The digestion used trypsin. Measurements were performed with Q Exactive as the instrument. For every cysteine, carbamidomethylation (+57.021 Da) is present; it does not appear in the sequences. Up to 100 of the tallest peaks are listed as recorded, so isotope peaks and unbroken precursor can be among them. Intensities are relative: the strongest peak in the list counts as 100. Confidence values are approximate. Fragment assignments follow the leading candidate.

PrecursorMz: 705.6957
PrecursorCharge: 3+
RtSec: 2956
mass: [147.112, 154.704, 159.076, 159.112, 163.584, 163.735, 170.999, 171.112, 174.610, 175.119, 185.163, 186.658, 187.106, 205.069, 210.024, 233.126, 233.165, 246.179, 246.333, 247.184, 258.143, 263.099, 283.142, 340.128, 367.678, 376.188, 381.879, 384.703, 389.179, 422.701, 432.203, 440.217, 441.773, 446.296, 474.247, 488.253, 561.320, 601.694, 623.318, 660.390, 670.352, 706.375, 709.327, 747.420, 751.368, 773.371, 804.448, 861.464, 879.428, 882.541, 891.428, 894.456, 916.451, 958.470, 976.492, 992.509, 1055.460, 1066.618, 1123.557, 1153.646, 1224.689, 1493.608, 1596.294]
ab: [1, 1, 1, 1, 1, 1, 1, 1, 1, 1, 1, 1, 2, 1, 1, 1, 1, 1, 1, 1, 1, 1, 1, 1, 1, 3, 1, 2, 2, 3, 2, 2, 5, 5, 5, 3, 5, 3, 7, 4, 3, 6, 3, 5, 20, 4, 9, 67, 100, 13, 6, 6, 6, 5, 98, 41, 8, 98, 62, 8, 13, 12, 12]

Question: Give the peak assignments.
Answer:
147.112: y1+
159.112: int. SV-CO
171.112: b2+
187.106: int. SV
246.179: y2+
263.099: int. FN(+0.98)
367.678: b7-NH3++
376.188: b7++
440.217: b8++
446.296: y4+
488.253: b9-NH3++
561.320: y5+
623.318: b6+
660.390: y6+
747.420: y7+
751.368: b7+
804.448: y8+
861.464: y9+
879.428: b8+
916.451: y17++
958.470: y10-H2O+
976.492: y10+
992.509: b9+
1123.557: y11+

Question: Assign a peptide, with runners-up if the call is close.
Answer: GLLHSDQQLFN(+0.98)GGSVDSIVK
Probability correct: 99%